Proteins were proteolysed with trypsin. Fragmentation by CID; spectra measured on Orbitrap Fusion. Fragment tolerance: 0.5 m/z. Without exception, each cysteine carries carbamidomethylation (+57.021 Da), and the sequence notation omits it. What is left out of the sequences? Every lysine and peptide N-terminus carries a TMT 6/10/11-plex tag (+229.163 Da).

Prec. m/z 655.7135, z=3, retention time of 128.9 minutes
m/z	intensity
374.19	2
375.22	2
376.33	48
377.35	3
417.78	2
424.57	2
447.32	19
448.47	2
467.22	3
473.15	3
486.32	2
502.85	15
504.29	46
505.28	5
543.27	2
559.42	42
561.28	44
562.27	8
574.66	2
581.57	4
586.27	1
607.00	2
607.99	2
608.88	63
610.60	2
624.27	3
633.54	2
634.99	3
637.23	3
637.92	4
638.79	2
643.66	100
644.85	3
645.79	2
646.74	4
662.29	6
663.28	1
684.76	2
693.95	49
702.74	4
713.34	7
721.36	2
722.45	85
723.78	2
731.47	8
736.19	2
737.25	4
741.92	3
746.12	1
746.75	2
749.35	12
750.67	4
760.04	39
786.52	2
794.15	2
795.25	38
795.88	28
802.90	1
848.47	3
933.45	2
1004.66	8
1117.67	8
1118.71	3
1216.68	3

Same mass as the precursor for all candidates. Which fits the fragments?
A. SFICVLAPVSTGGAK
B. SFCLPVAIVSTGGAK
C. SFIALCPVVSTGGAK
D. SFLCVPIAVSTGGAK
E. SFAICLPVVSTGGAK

Choice B, SFCLPVAIVSTGGAK.

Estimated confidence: 99%
Labelled peaks:
y6(2+): 375.22
y1: 376.33
y1+i: 377.35
y2: 447.32
y2+i: 448.47
y3-18: 486.32
b7(2+): 502.85
y3: 504.29
y3+i: 505.28
y4-18: 543.27
b8(2+): 559.42
y4: 561.28
y4+i: 562.27
b9(2+): 608.88
b3: 624.27
b10-18(2+): 643.66
y5: 662.29
y5+i: 663.28
b11-18(2+): 693.95
b12-18(2+): 722.45
b12(2+) or y6-18: 731.47
b4: 737.25
y6: 749.35
b13(2+): 760.04
b14-18(2+): 786.52
b14(2+): 795.25
y7: 848.47
b7: 1004.66
b8: 1117.67
b8+i: 1118.71
b9: 1216.68